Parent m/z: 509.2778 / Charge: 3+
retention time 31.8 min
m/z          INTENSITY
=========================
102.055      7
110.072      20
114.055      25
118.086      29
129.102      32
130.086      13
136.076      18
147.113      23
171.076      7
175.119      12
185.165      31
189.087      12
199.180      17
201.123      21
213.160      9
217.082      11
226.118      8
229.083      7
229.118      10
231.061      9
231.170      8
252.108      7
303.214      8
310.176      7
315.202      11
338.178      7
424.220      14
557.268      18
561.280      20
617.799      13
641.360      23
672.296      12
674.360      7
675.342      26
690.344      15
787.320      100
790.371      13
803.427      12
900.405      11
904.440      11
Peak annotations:
mz,ion
102.055,a1
129.102,y1-H2O
130.086,y1-NH3
147.113,y1
189.087,a2
201.123,y2-NH3
217.082,b2
315.202,y3
641.360,y7
Potential peptides:
1) ESVDIVNKPTGAPAK (confidence 90%)
Calculated mass: 1524.8148 Da; Precursor mass error: -2.1 ppm; Intensity explained: 23%; Protein: Uncharacterized protein CG7065 (CG7065, Q7YZA2); Residues: 806-820; Observed mass: 1524.812 Da; Residues whose order the peaks leave open: E1-S2, V3-K8, P9-A12, P13-A14

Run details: This sample is of Drosophila melanogaster origin. The sample was digested using trypsin. Peptides were fragmented with HCD and the spectra were recorded on Q Exactive.